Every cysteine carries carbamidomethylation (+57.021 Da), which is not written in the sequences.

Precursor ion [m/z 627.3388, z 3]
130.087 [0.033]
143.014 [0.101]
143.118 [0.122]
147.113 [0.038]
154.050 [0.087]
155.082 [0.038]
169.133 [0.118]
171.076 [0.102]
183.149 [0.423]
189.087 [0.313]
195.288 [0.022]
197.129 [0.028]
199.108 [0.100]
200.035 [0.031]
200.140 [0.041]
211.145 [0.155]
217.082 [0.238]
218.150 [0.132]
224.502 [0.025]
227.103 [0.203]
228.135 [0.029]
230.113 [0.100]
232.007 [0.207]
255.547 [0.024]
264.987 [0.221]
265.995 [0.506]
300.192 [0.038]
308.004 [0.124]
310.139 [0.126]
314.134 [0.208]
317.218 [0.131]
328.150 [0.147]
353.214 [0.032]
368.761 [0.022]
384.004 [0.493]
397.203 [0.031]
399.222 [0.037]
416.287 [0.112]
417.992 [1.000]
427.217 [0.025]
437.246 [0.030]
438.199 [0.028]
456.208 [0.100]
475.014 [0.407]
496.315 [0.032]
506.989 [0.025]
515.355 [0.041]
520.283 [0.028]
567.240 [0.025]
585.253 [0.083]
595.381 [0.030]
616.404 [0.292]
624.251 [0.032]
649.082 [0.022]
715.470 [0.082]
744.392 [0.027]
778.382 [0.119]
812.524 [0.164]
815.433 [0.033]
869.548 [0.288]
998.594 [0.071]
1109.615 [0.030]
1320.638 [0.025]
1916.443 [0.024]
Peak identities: 130.087 y1-NH3+, 147.113 y1+, 189.087 a2+, 200.140 y2-H2O+, 217.082 b2+, 218.150 y2+, 300.192 y3-NH3+, 310.139 internal PET-H2O, 314.134 b3+, 317.218 y3+, 328.150 internal PET, 399.222 a4+, 416.287 y4+, 427.217 b4+, 456.208 internal PETQ, 496.315 internal PVTVV, 515.355 y5+, 585.253 internal PETQE, 595.381 internal PVTVVV, 616.404 y6+, 715.470 y7+, 812.524 y8+, 869.548 y9+, 998.594 y10+, 1109.615 y11-NH3+
Possible peptides:
#1 SEPIPETQEGPVTVVVAK | 0.99
Cleavages seen: 13 of 17 | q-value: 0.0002

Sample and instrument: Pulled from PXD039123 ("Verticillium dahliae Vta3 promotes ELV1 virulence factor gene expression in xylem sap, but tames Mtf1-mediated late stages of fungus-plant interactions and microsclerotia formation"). Sample organism: Verticillium dahliae JR2. Mycelium grown 5 days in potato dextrose medium; protein extraction, GFP-Trap agarose pull-down, chloroform-methanol extraction, trypsin digest with RapiGest, StageTip cleanup; nanoLC-MS/MS on Q Exactive HF (HCD), MaxQuant/Perseus label-free analysis. Recorded for this sample: strain: JR2; material: mycelium; medium: potato dextrose medium; time: 5 days growth; extract: GFP-Trap pull-down eluate. Digestion was done with trypsin. Analysis was carried out on Q Exactive HF. Note that fragments of known charge are reported as if singly charged.